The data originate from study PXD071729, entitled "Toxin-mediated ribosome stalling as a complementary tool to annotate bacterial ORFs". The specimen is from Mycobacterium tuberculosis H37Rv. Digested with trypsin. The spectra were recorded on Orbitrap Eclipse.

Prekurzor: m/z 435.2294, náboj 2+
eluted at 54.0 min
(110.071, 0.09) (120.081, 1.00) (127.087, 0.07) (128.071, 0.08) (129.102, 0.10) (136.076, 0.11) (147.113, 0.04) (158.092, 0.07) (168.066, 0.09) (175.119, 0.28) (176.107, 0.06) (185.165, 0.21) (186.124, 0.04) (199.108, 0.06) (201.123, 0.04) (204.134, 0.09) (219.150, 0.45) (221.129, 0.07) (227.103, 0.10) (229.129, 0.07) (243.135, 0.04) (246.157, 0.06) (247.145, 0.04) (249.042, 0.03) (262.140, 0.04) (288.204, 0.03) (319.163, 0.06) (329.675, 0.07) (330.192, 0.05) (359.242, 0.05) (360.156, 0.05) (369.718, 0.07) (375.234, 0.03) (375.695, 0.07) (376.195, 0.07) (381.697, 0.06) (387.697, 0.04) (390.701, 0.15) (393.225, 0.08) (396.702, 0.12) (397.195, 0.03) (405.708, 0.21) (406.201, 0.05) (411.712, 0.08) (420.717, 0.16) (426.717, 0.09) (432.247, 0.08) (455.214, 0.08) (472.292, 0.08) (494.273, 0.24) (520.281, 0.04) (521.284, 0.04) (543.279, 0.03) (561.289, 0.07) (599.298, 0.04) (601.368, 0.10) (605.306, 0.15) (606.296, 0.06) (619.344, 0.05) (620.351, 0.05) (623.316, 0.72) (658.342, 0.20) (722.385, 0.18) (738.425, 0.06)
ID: FVETFAR
P(correct): 99%
Elemental formula: C41H60N10O11
Calculated monoisotopic mass: 868.4443 Da
Precursor error: -0.1 ppm
Share of listed intensity explained: 49%
Cleavages seen: 6 of 6
Observed mass: 868.444 Da
Stretches of unproven order: none
Assigned peaks:
120.08 → imm. F
158.09 → y1-NH3
175.12 → y1
219.15 → a2
229.13 → y2-NH3
246.16 → y2
247.15 → b2
376.20 → y3-NH3
393.23 → y3
426.72 → precursor-NH3^2
494.27 → y4
605.31 → y5-H2O
606.30 → b5-H2O
623.32 → y5
722.39 → y6